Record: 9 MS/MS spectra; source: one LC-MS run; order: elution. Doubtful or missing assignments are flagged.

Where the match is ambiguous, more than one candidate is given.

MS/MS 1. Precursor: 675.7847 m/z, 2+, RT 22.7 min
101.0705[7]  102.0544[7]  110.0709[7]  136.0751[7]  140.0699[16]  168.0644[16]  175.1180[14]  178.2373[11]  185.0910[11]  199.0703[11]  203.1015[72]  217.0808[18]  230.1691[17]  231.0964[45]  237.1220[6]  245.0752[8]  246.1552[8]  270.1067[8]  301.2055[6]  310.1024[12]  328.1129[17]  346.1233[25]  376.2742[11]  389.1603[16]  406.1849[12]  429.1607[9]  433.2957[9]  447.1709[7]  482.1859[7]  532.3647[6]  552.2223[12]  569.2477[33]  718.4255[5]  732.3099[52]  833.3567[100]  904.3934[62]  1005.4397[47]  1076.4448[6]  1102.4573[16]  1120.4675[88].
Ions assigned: 175.12 (y1), 246.16 (y2), 406.18 (y3), 569.25 (y4), 732.31 (y5), 833.36 (y6), 904.39 (y7), 1005.44 (y8), 1120.47 (y9), 231.10 (b2), 346.12 (b3), 447.17 (b4), 389.16 (y3-NH3), 552.22 (y4-NH3), 1102.46 (y9-H2O), 328.11 (b3-H2O), 429.16 (b4-H2O), 203.10 (a2), 199.07 (int. DT-H2O), 217.08 (int. DT), 245.08 (int. ED), 102.05 (Imm-E), 136.08 (Imm-Y)
Candidate: TEDTATYYC[Carbamidomethyl]AR
Assignment confidence: 0.99
Competing matches: none found

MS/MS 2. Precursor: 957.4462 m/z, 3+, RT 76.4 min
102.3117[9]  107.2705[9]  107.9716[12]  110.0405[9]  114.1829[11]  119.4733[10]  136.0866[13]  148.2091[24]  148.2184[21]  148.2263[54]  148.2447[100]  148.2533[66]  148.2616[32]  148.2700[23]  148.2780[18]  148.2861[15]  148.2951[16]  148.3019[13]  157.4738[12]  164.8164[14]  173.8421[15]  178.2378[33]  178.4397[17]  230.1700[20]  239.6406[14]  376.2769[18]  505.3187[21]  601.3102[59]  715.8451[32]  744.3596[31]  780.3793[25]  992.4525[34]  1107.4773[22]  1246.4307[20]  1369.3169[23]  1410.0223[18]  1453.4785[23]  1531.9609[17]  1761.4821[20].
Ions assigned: 376.28 (y1), 505.32 (y2), 780.38 (y4), 992.45 (y6), 1107.48 (y7), 601.31 (b9 2+), 715.85 (b11 2+), 744.36 (b12 2+), 230.17 (whole tag)
Candidate: [TMT6plex]-ARPEGAFQN[Deamidated]NDGLYDPDC[Carbamidomethyl]DEK[TMT6plex]
Assignment confidence: 0.80
Competing matches: none found

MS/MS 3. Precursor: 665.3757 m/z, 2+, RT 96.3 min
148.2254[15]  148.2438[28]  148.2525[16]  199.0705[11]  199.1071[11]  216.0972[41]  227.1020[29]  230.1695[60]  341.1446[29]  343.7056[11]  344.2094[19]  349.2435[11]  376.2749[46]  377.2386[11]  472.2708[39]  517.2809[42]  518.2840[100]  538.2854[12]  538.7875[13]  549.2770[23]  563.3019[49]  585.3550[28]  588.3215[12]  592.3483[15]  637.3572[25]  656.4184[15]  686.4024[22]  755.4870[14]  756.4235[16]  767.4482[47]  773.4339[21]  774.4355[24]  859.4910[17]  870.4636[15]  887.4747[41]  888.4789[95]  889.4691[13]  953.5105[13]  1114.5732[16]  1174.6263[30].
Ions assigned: 376.27 (y1), 767.45 (y4), 953.51 (y6), 377.24 (b1), 563.30 (b3), 349.24 (a1), 230.17 (whole tag)
Candidate: [TMT6plex]-FAN[Deamidated]YIDK[TMT6plex]
Assignment confidence: 0.90
Competing matches: none found

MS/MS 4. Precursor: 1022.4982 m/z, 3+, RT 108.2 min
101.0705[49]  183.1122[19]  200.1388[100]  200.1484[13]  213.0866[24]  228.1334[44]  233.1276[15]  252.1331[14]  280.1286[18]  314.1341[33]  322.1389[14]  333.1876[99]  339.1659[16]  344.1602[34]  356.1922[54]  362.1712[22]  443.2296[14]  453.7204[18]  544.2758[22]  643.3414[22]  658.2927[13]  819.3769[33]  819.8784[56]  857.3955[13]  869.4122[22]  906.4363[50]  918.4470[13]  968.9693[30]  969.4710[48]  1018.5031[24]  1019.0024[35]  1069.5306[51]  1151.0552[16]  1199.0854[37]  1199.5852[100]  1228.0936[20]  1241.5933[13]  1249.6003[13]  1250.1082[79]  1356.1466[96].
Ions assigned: 333.19 (y3), 906.44 (y9), 453.72 (y9 2+), 819.38 (y16 2+), 918.45 (y18 2+), 968.97 (y19 2+), 1018.50 (y20 2+), 1199.09 (y23 2+), 1249.60 (y24 2+), 228.13 (b2), 356.19 (b3), 339.17 (b3-NH3), 200.14 (a2), 314.13 (int. PDT), 344.16 (int. TPY-H2O), 362.17 (int. TPY), 101.07 (Imm-Q), 819.88 (y16 2+ iso1), 969.47 (y19 2+ iso1), 1019.00 (y20 2+ iso1), 1199.59 (y23 2+ iso1)
Candidate: NLQPDTPYTVTVVPVYAEGDGGRTSDTGR
Assignment confidence: 0.90
Competing matches: none found

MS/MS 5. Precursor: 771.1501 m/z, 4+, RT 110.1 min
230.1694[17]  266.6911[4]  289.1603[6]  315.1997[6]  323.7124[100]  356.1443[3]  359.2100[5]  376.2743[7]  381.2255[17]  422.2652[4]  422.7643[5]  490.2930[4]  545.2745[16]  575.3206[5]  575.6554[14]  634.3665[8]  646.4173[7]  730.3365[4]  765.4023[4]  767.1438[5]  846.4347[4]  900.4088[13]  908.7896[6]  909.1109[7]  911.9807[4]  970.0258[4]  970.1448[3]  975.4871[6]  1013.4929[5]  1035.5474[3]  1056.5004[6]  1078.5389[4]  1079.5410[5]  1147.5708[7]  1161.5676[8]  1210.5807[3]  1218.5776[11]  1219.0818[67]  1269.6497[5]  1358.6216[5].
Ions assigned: 376.27 (y1), 266.69 (y2 2+), 646.42 (y3), 323.71 (y3 2+), 381.23 (y4 2+), 634.37 (y9 2+), 575.32 (y12 3+), 846.43 (y19 3+), 359.21 (b1), 545.27 (b3), 900.41 (b6), 1013.49 (b7), 1358.62 (b10), 1218.58 (b19 2+), 315.20 (y3-NH3 2+), 356.14 (int. EPE), 230.17 (whole tag)
Candidate: [TMT6plex]-EGEPEELMVDNWRPAQPLN[Deamidated]NRK[TMT6plex]
Assignment confidence: 0.90
Competing matches: none found

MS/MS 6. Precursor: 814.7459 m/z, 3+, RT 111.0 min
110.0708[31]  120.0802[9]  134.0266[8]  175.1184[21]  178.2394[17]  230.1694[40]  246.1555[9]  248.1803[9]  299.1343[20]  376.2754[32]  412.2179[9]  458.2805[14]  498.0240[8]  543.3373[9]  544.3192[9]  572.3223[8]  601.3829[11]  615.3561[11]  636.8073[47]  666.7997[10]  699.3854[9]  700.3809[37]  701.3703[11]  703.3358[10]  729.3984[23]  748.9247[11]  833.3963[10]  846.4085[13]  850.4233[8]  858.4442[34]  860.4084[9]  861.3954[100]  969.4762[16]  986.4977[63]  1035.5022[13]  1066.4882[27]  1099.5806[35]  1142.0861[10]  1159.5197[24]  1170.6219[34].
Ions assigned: 175.12 (y1), 246.16 (y2), 544.32 (y5), 615.36 (y6), 729.40 (y7), 858.44 (y8), 986.50 (y9), 1099.58 (y10), 1170.62 (y11), 458.28 (b2), 572.32 (b3), 700.38 (b4), 860.41 (b5), 1159.52 (b8), 969.48 (y9-NH3), 230.17 (whole tag)
Candidate: [TMT6plex]-IDNQC[Carbamidomethyl]PSN[Deamidated]LAIQENANALAR
Assignment confidence: 0.80
Competing matches: [TMT6plex]-IDNQ[Deamidated]C[Carbamidomethyl]PSNLAIQENANALAR, probability 0.15
The peaks do not settle the modification site.

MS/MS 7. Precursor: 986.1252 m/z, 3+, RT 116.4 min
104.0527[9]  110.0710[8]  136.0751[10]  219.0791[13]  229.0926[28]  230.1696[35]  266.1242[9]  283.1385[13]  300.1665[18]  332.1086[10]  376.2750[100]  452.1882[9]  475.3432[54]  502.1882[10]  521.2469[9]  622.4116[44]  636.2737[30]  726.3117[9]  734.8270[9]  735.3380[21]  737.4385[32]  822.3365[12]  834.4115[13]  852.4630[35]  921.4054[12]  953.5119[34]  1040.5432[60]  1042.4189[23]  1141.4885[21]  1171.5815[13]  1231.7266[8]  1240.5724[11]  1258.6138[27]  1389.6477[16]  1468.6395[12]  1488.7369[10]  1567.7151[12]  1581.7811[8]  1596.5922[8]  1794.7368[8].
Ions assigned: 376.28 (y1), 475.34 (y2), 622.41 (y3), 737.44 (y4), 852.46 (y5), 953.51 (y6), 1040.54 (y7), 1171.58 (y8), 1258.61 (y9), 1389.65 (y10), 1488.74 (y11), 229.09 (b3), 1468.64 (b15), 734.83 (b15 2+), 1567.72 (b16), 726.31 (b15-NH3 2+), 219.08 (int. MS), 266.12 (int. HQ), 332.11 (int. TDD), 452.19 (int. HQAD), 521.25 (int. PSHQA), 636.27 (int. PSHQAD), 104.05 (Imm-M), 110.07 (Imm-H), 136.08 (Imm-Y), 230.17 (whole tag)
Candidate: GGNVGYGEPSHQADVVMSMSTDDFVK[TMT6plex]
Assignment confidence: 0.90
Competing matches: none found

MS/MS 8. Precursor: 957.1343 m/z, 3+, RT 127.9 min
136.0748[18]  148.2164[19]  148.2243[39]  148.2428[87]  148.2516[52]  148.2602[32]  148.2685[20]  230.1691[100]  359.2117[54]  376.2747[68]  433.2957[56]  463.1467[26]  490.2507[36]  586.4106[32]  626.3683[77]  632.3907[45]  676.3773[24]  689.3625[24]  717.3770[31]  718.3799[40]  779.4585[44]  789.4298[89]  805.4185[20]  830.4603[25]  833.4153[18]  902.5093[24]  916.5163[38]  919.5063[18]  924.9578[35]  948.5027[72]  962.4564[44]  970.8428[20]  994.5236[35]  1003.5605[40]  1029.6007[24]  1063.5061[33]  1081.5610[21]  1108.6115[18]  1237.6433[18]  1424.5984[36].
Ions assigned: 376.27 (y1), 626.37 (y3), 789.43 (y4), 902.51 (y5), 1003.56 (y6), 689.36 (b5), 833.42 (b7), 962.46 (b8), 1063.51 (b9), 1424.60 (b12), 805.42 (a7), 463.15 (int. TMDD), 136.07 (Imm-Y), 230.17 (whole tag)
Candidate: [TMT6plex]-SVSGESGETMDDVDQVTLYSYK[TMT6plex] isolated at M+1
Assignment confidence: 0.90
Competing matches: none found

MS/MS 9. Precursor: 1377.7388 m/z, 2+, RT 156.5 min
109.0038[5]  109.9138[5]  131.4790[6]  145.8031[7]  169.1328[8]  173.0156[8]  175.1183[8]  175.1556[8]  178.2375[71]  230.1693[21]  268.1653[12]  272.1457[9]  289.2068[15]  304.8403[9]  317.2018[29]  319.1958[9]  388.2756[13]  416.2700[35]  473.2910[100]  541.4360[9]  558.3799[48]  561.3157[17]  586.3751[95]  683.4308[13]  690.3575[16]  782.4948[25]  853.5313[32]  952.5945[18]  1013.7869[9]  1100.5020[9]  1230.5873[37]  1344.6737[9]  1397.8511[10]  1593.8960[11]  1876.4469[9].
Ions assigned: 175.12 (y1), 561.32 (y4), 690.36 (y5), 1230.59 (y9), 317.20 (b1), 416.27 (b2), 473.29 (b3), 586.38 (b4), 683.43 (b5), 782.49 (b6), 853.53 (b7), 952.59 (b8), 289.21 (a1), 388.28 (a2), 558.38 (a4), 268.17 (int. GLP), 230.17 (whole tag)
Candidate: [TMT6plex]-SVGLPVAVQC[Carbamidomethyl]VALPWQEELC[Carbamidomethyl]LR isolated at M+1
Assignment confidence: 0.99
Competing matches: none found

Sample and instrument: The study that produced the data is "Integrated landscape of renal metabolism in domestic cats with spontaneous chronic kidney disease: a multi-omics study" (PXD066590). The sample is from Felis catus. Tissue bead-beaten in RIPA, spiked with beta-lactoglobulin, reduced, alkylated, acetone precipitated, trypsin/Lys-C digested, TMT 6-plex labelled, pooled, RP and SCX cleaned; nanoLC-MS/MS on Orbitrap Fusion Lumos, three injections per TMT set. The sample: material: kidney cortex. The proteins had been digested by trypsin. Instrument = Orbitrap Fusion Lumos.